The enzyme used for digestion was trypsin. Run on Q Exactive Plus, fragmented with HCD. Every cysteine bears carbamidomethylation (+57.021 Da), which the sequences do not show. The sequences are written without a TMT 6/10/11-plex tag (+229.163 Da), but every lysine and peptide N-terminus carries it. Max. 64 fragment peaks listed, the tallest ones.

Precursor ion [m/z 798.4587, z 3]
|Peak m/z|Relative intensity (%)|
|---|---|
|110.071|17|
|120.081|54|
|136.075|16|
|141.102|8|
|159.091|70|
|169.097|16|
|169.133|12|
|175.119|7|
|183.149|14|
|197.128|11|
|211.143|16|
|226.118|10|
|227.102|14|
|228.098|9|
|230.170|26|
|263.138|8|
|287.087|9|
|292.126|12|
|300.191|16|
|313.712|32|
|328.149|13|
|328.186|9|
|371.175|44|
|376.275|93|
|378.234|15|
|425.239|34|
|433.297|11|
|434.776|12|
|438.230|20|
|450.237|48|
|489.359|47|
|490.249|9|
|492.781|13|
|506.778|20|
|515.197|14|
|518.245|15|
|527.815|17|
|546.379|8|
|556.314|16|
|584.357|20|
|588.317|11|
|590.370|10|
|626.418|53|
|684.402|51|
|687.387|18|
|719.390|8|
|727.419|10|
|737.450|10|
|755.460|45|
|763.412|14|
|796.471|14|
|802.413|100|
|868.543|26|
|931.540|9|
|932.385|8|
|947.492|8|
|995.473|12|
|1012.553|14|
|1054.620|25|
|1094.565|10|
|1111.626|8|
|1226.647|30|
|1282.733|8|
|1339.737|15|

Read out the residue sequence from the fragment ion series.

Neutral mass 2392.354 Da (precursor m/z 798.4587, 3+).

y series, read from the C-terminus, beginning at water plus a proton (19.018):
y1 376.275: +357.257 = K(+229.16)
y2 489.359: +113.084 = L/I
y3 626.418: +137.059 = H
y4 755.460: +129.042 = E
y5 868.543: +113.083 = L/I
y6 1054.620: +186.077 = W
y8 1282.733: +228.113 = a gap (could be D + L/I, or E + V, or M + P, in either order)
Gap between the last y ion and the whole peptide (MH+): 1110.63 = unidentified residues

b series | from N-terminus | start H+ (1.007):
b ion 588.317: +587.310 = unidentified residues
b ion 687.387: +99.070 = V
b ion 802.413: +115.026 = D
b ion 1012.553: +210.140 = a gap (could be L/I + P, in either order)
b ion 1111.626: +99.073 = V
b ion 1226.647: +115.021 = D
b ion 1339.737: +113.090 = L/I

Partial sequence: (587.310 Da)VD(210.140 Da)VDLWLEHLK. L is written for L/I.

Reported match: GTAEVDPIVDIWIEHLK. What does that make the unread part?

587.310: [TMT6plex]-GTAE, 587.312 by calculation
210.140: PI, 210.137 by calculation
Total: 2392.341 Da calculated, 2392.354 Da from the precursor.

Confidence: firm, 99%
Explained peaks: 376.28 y1 | 489.36 y2 | 626.42 y3 | 313.71 y3++ | 755.46 y4 | 378.23 y4++ | 868.54 y5 | 434.78 y5++ | 1054.62 y6 | 527.82 y6++ | 584.36 y7++ | 1282.73 y8 | 796.47 y11++ | 588.32 b4 | 687.39 b5 | 802.41 b6 | 1012.55 b8 | 1111.63 b9 | 1226.65 b10 | 1339.74 b11 | 737.45 y4-H2O | 183.15 internal PI-CO | 211.14 internal PI | 328.19 internal IVD | 425.24 internal VDPI | 110.07 imm(H) | 159.09 imm(W) | 230.17 cleaved tag